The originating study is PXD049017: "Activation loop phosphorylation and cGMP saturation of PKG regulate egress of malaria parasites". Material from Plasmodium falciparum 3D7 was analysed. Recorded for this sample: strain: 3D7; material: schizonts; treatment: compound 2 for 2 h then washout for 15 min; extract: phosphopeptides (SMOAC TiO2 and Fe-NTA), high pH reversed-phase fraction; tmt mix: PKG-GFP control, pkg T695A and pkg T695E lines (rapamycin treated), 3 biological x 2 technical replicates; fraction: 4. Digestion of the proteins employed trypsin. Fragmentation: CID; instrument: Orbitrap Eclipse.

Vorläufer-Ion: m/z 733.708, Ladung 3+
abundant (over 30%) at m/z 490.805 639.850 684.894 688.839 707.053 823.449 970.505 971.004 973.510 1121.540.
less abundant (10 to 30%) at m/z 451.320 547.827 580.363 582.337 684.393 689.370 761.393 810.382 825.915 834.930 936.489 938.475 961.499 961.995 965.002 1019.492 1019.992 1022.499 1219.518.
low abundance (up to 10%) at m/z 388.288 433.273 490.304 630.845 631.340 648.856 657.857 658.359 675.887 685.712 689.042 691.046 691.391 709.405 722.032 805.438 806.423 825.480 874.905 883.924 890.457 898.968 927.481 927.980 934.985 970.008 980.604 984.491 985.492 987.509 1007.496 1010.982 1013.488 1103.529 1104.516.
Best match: (+304.21)-QK(+304.21)DNS(+79.97)DNEEK(+304.21) (99%)
Calculated mass: 2198.1038 Da | Cleavages seen: 8 of 9 | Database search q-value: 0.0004 | Protein: peptidylprolyl isomerase (PF3D7_1212400, Q8I5S8) | Position in protein: 28-37 | Species: Plasmodium falciparum | Measured neutral mass: 2198.102 Da
Assigned peaks:
451.320 y1
580.363 y2
709.405 y3
823.449 y4
938.475 y5
1219.518 y7
883.924 y9 2+
433.273 b1
980.604 b3
490.805 b3 2+
547.827 b4 2+
688.839 b6 2+
810.382 b8 2+
874.905 b9 2+
691.391 y3-H2O
805.438 y4-H2O
806.423 y4-NH3
1007.496 y6-H3PO4
1121.540 y7-H3PO4
834.930 y9-H3PO4 2+
582.337 b5-H3PO4 2+
639.850 b6-H3PO4 2+
761.393 b8-H3PO4 2+
825.915 b9-H3PO4 2+